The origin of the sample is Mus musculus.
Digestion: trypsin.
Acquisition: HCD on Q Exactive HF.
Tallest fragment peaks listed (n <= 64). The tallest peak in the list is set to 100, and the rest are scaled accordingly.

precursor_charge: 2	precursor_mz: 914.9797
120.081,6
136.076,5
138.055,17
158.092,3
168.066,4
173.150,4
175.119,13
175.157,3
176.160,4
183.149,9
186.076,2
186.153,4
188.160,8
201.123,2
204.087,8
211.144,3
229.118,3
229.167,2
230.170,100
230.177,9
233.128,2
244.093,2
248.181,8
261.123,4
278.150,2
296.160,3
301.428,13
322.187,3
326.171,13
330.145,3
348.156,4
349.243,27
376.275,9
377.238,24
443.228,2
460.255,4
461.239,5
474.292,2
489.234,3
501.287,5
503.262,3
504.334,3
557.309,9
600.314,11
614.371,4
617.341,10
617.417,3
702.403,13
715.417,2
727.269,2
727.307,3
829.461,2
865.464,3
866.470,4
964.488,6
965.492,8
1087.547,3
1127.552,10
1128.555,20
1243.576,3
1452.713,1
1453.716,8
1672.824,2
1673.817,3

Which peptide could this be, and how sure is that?
1. (tmt)-FPIDYPYSPPTFR [secure]

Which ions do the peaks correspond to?
175.12 = y1, 322.19 = y2, 617.34 = y5, 964.49 = y8, 1127.55 = y9, 1452.71 = y12, 377.24 = b1, 474.29 = b2, 702.40 = b4, 865.46 = b5, 158.09 = y1-NH3, 503.26 = y4-NH3, 600.31 = y5-NH3, 349.24 = a1, 278.15 = internal PPT-H2O, 296.16 = internal PPT, 326.17 = internal PID, 330.15 = internal PYS-H2O, 348.16 = internal PYS, 443.23 = internal PPTF, 489.23 = internal PIDY, 120.08 = immonium F, 136.08 = immonium Y, 230.17 = whole tag